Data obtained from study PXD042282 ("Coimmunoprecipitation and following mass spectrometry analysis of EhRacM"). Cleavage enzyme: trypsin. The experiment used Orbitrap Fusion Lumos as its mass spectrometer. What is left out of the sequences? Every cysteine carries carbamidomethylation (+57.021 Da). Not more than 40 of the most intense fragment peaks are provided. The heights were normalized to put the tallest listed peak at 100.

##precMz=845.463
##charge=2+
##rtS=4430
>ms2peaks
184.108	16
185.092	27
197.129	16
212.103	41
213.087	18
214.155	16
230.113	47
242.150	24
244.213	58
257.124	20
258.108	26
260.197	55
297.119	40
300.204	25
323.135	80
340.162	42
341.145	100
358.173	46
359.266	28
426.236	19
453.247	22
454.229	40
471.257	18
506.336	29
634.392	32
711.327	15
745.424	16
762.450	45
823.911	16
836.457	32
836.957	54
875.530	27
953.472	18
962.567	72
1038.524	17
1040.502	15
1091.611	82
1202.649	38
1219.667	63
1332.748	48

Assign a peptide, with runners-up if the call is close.
QTQLQESIQQFVIK (confidence 99%)

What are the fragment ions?
b2-H2O (212.10), b2-NH3 (213.09), int(QL-CO) (214.16), b2 (230.11), int(QL) (242.15), int(QQ) (257.12), int(QE) (258.11), y2 (260.20), b3-H2O (340.16), b3-NH3 (341.15), b3 (358.17), y3 (359.27), b4-H2O (453.25), b4-NH3 (454.23), b4 (471.26), y4 (506.34), y5 (634.39), b6-NH3 (711.33), y6-NH3 (745.42), y6 (762.45), precursor-H2O^2+ (836.46), precursor-NH3^2+ (836.96), y7 (875.53), y8 (962.57), b9-H2O (1038.52), y9 (1091.61), y10-NH3 (1202.65), y10 (1219.67), y11 (1332.75)

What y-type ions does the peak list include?
y2, y3, y4, y5, y6, y7, y8, y9, y10 and y11.

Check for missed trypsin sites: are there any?
None present.

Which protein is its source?
Leucine-rich repeat containing protein (EHI_141380, C4LW23), residues 3 to 16.

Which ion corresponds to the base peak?
Ion b3-NH3 is the peak at m/z 341.145: the first 3 residues (QTQ), charge 1+ after loss of ammonia.